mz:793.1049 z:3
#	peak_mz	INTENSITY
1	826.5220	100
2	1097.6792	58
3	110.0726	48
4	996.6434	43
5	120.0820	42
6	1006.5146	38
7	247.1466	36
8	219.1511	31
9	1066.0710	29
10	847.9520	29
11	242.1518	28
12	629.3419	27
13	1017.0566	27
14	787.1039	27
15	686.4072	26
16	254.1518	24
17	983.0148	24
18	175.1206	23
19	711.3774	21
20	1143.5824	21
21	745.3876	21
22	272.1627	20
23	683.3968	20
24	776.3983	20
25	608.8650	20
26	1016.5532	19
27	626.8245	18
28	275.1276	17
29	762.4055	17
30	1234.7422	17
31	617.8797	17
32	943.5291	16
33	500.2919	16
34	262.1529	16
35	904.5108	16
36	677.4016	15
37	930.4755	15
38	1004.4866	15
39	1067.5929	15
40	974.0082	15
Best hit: VFVSHLHADHHTGLPSILLQR 90%
Molecular formula: C108H169N33O28 | Matched intensity: 72% | Cleavages seen: 10 of 20 | Source protein: Zinc phosphodiesterase ELAC protein 2 (ELAC2, Q9BQ52) | Protein positions: 542-562 | Measured neutral mass: 2376.293 Da
Annotated peaks: 826.5220 y7, 1097.6792 y10, 110.0726 Imm-H, 996.6434 y9, 120.0820 Imm-F, 1006.5146 b9, 247.1466 b2, 219.1511 a2, 242.1518 int LQ, 1017.0566 y18(2+)+i, 787.1039 prec-18(3+), 686.4072 y12(2+), 254.1518 int TGL-18, 175.1206 y1, 1143.5824 b10, 272.1627 int TGL, 683.3968 b6, 776.3983 b14(2+), 608.8650 y11-18(2+), 1016.5532 y18(2+), 275.1276 int HH, 1234.7422 y11, 617.8797 y11(2+), 904.5108 y16(2+), 677.4016 y12-18(2+)

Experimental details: Sample source (organism): Homo sapiens. Frag. method: HCD.